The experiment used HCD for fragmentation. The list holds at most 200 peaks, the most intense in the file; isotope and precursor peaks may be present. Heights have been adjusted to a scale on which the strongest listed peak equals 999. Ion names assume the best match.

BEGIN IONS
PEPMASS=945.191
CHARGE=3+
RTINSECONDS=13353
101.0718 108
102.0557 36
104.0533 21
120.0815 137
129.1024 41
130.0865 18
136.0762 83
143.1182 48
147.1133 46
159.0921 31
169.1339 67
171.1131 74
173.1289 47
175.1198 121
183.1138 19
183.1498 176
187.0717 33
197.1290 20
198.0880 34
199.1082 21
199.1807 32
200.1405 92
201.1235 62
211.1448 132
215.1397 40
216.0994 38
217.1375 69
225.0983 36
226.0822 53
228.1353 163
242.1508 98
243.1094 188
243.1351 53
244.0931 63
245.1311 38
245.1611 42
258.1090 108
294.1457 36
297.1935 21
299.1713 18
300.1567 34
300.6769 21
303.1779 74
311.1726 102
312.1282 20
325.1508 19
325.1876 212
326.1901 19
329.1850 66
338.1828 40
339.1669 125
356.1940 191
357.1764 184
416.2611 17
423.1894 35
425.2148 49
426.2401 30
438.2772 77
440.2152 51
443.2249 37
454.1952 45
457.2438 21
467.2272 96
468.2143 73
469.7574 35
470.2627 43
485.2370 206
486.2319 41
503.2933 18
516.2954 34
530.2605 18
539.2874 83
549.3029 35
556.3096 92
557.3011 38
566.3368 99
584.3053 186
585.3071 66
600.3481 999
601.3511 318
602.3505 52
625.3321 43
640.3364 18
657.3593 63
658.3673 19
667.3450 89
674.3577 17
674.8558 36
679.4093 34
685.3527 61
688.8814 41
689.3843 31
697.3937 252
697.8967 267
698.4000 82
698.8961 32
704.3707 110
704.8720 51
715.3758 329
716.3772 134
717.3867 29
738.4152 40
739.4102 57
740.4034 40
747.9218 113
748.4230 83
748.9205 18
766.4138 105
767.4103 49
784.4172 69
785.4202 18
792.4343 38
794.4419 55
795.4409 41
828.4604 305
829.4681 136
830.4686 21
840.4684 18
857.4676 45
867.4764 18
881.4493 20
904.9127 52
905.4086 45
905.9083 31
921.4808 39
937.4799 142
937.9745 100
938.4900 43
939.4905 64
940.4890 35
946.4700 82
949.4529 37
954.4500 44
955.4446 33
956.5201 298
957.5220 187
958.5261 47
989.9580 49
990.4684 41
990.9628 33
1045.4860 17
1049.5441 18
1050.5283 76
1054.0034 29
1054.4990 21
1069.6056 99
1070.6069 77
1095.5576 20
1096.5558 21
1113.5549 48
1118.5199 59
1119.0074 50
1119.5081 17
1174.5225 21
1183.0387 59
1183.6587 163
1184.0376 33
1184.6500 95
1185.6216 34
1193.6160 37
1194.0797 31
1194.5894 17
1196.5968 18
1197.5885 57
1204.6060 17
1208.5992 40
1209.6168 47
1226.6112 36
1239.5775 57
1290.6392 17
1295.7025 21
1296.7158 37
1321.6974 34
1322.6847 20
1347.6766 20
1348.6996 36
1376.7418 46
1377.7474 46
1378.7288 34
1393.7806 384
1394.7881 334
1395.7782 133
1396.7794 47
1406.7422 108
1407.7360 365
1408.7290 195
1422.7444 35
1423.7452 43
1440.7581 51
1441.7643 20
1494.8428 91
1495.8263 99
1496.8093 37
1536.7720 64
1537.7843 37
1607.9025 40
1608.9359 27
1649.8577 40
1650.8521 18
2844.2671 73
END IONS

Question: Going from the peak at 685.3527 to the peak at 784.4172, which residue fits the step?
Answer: The residue mass of valine (V) is 99.0684, which matches the gap of 99.0645.

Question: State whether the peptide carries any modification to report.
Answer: No.

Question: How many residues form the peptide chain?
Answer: It contains 26 residues.

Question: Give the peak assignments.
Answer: 175.1198 = y1 +R | 303.1779 = y2 +Q | 416.2611 = y3 +I | 503.2933 = y4 +S | 600.3481 = y5 +P | 300.6769 = y5^2 | 715.3758 = y6 +D | 828.4604 = y7 +I | 956.5201 = y8 +Q | 1069.6056 = y9 +L | 1183.6587 = y10 +N | 1296.7158 = y11 +L | 1393.7806 = y12 +P | 697.3937 = y12^2 | 1494.8428 = y13 +T | 747.9218 = y13^2 | 1607.9025 = y14 +L | 228.1353 = b3 +GGI | 356.1940 = b4 +Q | 485.2370 = b5 +E | 584.3053 = b6 +V | 685.3527 = b7 +T | 784.4172 = b8 +V | 1113.5549 = b11 +NQS | 1440.7581 = b14 +LLT | 939.4905 = y8-NH3 | 469.7574 = y8-H2O^2 | 1376.7418 = y12-NH3 | 688.8814 = y12-NH3^2 | 739.4102 = y13-NH3^2 | 338.1828 = b4-H2O | 339.1669 = b4-NH3 | 467.2272 = b5-H2O | 468.2143 = b5-NH3 | 667.3450 = b7-H2O | 766.4138 = b8-H2O | 881.4493 = b9-NH3 | 1095.5576 = b11-H2O | 1209.6168 = b12-NH3 | 1322.6847 = b13-NH3 | 1423.7452 = b14-NH3 | 200.1405 = a3 | 457.2438 = a5 | 556.3096 = a6 | 657.3593 = a7 | 143.1182 = int GI-CO | 171.1131 = int GI | 173.1289 = int VT-CO | 183.1138 = int VT-H2O | 183.1498 = int PL-CO | 197.1290 = int LT-H2O | 198.0880 = int QS-H2O | 199.1082 = int TP | 201.1235 = int VT | 211.1448 = int PL | 215.1397 = int LT | 216.0994 = int QS | 242.1508 = int IQ | 243.1094 = int NQ | 258.1090 = int QE | 299.1713 = int GIQ | 311.1726 = int QSL-H2O | 325.1876 = int PLN | 329.1850 = int QSL | 357.1764 = int QEV | 443.2249 = int TVNQ | 470.2627 = int IQEV | 101.0718 = Imm-Q | 102.0557 = Imm-E | 326.1901 = int PLN iso1 | 585.3071 = b6 iso1 | 601.3511 = y5 iso1 | 602.3505 = y5 iso2 | 658.3673 = a7 iso1 | 689.3843 = y12-NH3^2 iso1 | 697.8967 = y12^2 iso1 | 698.4000 = y12^2 iso2 | 698.8961 = y12^2 iso3 | 716.3772 = y6 iso1 | 717.3867 = y6 iso2 | 748.4230 = y13^2 iso1 | 748.9205 = y13^2 iso2 | 767.4103 = b8-H2O iso1 | 785.4202 = b8 iso1 | 829.4681 = y7 iso1 | 830.4686 = y7 iso2 | 940.4890 = y8-NH3 iso1 | 957.5220 = y8 iso1 | 958.5261 = y8 iso2 | 1070.6069 = y9 iso1 | 1096.5558 = b11-H2O iso1 | 1377.7474 = y12-NH3 iso1 | 1394.7881 = y12 iso1 | 1441.7643 = b14 iso1

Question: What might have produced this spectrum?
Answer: GGIQEVTVNQSLLTPLNLQIDPSIQR
Conf.: firm

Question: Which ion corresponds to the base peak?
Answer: For m/z 600.3481, the assignment is y5: the last 5 residues (PSIQR), charge 1+.

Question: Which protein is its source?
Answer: Keratin, type II cytoskeletal 5 (KRT5, P13647), residues 138 to 163.